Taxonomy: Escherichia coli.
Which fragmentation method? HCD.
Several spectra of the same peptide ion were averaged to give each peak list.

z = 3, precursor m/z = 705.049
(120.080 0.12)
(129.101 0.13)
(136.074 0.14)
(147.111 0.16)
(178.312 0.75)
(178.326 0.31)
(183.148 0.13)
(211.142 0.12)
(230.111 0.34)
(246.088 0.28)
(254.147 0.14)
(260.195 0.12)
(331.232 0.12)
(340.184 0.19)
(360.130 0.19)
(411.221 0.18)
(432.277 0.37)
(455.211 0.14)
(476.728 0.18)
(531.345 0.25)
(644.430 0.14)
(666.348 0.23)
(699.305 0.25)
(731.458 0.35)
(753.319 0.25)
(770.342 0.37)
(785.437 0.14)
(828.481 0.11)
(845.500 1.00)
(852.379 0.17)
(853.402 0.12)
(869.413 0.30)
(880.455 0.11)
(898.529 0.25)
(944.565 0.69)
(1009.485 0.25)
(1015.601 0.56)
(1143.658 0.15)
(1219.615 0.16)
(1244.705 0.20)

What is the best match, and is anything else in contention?
MNNPLEAVTQAVNSLVTALK, probability 0.99

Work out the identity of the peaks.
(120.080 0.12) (?)
(129.101 0.13) (y1-H2O)
(136.074 0.14) (?)
(147.111 0.16) (y1)
(178.312 0.75) (?)
(178.326 0.31) (?)
(183.148 0.13) (PL-CO internal)
(211.142 0.12) (PL internal)
(230.111 0.34) (TQ internal)
(246.088 0.28) (b2)
(254.147 0.14) (?)
(260.195 0.12) (y2)
(331.232 0.12) (y3)
(340.184 0.19) (PLE internal)
(360.130 0.19) (b3)
(411.221 0.18) (PLEA internal)
(432.277 0.37) (y4)
(455.211 0.14) (?)
(476.728 0.18) (?)
(531.345 0.25) (y5)
(644.430 0.14) (y6)
(666.348 0.23) (?)
(699.305 0.25) (b6)
(731.458 0.35) (y7)
(753.319 0.25) (b7-NH3)
(770.342 0.37) (b7)
(785.437 0.14) (?)
(828.481 0.11) (y8-NH3)
(845.500 1.00) (y8)
(852.379 0.17) (b8-NH3)
(853.402 0.12) (?)
(869.413 0.30) (b8)
(880.455 0.11) (?)
(898.529 0.25) (?)
(944.565 0.69) (y9)
(1009.485 0.25) (?)
(1015.601 0.56) (y10)
(1143.658 0.15) (y11)
(1219.615 0.16) (?)
(1244.705 0.20) (y12)

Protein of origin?
Protein TraC (traC, P18004), residues 1 to 20.

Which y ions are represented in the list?
y1, y2, y3, y4, y5, y6, y7, y8, y9, y10, y11 and y12.

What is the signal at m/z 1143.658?
What appears at m/z 1143.658 is y11, namely the last 11 residues (QAVNSLVTALK), charge 1+.

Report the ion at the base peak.
m/z 845.500 is labelled y8, which refers to the last 8 residues (NSLVTALK), charge 1+.